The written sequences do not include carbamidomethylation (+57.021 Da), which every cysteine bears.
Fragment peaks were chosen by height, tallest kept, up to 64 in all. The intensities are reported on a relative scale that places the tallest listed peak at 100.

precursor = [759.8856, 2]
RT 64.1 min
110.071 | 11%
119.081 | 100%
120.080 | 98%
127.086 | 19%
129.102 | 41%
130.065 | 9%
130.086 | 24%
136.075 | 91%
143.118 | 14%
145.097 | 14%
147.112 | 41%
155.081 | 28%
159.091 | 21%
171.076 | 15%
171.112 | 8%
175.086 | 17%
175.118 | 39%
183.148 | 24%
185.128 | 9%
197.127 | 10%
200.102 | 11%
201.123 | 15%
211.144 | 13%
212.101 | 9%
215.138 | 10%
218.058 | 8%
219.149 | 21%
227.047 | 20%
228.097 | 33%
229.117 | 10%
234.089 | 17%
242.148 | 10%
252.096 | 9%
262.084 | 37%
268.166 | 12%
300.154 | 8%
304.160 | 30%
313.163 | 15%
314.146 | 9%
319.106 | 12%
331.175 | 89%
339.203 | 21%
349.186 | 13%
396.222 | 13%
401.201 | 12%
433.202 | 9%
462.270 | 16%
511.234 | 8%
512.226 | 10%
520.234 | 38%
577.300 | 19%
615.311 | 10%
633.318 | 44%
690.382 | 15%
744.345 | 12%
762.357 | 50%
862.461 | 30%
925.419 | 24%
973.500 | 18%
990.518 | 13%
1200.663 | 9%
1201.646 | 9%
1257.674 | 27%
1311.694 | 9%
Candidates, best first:
- TCGPLQTALDLW(+15.99)K (probable, 90%)
Mods: oxidation on W12
Calculated monoisotopic mass: 1517.7548 Da
Intensity explained: 35%
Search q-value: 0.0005
From protein: Ribulose bisphosphate carboxylase large chain (rbcL, Q9TK52)
Organism: Phaeodactylum tricornutum
Observed mass: 1517.757 Da
Stretches of unproven order: T1-C2, P4-L5, T7-A8
Assigned peaks: 147.11 y1 +K, 349.19 y2 +W(+15.99), 462.27 y3 +L, 577.30 y4 +D, 690.38 y5 +L, 862.46 y7 +TA, 990.52 y8 +Q, 1200.66 y10 +PL, 1257.67 y11 +G, 262.08 b2 +TC, 319.11 b3 +G, 129.10 y1-H2O, 130.09 y1-NH3, 331.18 y2-H2O, 973.50 y8-NH3, 511.23 b5-H2O, 234.09 a2, 268.17 int GPL, 300.15 int ALD, 339.20 int PLQ, 396.22 int GPLQ, 401.20 int TALD, 159.09 immonium W

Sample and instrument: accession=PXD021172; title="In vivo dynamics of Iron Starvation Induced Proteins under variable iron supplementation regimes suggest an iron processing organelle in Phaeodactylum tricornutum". The biological material was derived from Phaeodactylum tricornutum. Sample details: material: cells. The protease used was trypsin. The mass spectrometer used for acquisition was Q Exactive Plus.